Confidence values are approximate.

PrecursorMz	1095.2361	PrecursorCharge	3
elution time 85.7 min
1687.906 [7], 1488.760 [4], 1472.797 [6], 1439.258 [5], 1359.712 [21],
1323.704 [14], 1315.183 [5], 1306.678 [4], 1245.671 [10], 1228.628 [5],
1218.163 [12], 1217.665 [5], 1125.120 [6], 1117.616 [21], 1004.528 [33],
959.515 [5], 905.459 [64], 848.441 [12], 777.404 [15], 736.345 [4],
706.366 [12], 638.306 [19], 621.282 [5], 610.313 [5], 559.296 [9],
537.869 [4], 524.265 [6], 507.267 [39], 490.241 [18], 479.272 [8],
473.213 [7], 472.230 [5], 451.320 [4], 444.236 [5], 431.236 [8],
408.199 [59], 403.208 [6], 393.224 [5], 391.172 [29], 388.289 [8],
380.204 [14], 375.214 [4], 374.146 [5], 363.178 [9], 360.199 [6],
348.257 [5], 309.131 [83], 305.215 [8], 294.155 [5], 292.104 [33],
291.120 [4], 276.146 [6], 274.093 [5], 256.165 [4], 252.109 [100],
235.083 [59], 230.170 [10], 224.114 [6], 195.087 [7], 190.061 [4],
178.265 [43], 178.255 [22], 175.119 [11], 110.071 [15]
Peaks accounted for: [(110.071, "immonium H"), (175.119, "y1"), (195.087, "internal HG"), (224.114, "a2"), (235.083, "b2-NH3"), (252.109, "b2"), (256.165, "internal GVV"), (291.120, "b3-H2O"), (292.104, "b3-NH3"), (294.155, "internal HGV"), (305.215, "cleaved tag"), (309.131, "b3"), (360.199, "y3"), (380.204, "a4"), (391.172, "b4-NH3"), (393.224, "internal HGVV"), (408.199, "b4"), (431.236, "y4"), (479.272, "a5"), (490.241, "b5-NH3"), (507.267, "b5"), (559.296, "y6"), (610.313, "a6"), (621.282, "b6-NH3"), (638.306, "b6"), (706.366, "y7"), (777.404, "y8"), (848.441, "y9"), (905.459, "y10"), (959.515, "internal PDANK[TMTpro]E"), (1004.528, "y11"), (1117.616, "y12"), (1125.120, "y19 2+"), (1217.665, "y21 2+"), (1218.163, "y21 2+ iso1"), (1245.671, "y13"), (1315.183, "y23-NH3 2+"), (1323.704, "y23 2+"), (1359.712, "y14"), (1472.797, "y15")]
Match: NHGVVMPDANK[TMTpro]ENTLNQLVGAAFGAAGQR (99%)
Modifications: a TMTpro tag on K11; Formula: C134[13C]7H228N42[15N]2O44S; Error: +0.4 ppm; Intensity explained: 81%; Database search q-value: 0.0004; Protein: Methylmalonate-semialdehyde/malonate-semialdehyde dehydrogenase [acylating], mitochondrial (Aldh6a1, Q9EQ20); Location: 288-316; Observed mass: 3282.686 Da; Residues the ladder does not order: N1-H2, P7-D8, A9-N10, K11-T14, G24-A25, G27-Q28

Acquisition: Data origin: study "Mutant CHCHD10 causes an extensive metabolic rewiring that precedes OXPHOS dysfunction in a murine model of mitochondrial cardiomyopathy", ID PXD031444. Taxonomy: Mus musculus. Recorded for this sample: material: heart. Enzyme: trypsin. The fragmentation method was HCD, and the measurements were made on Orbitrap Fusion Lumos.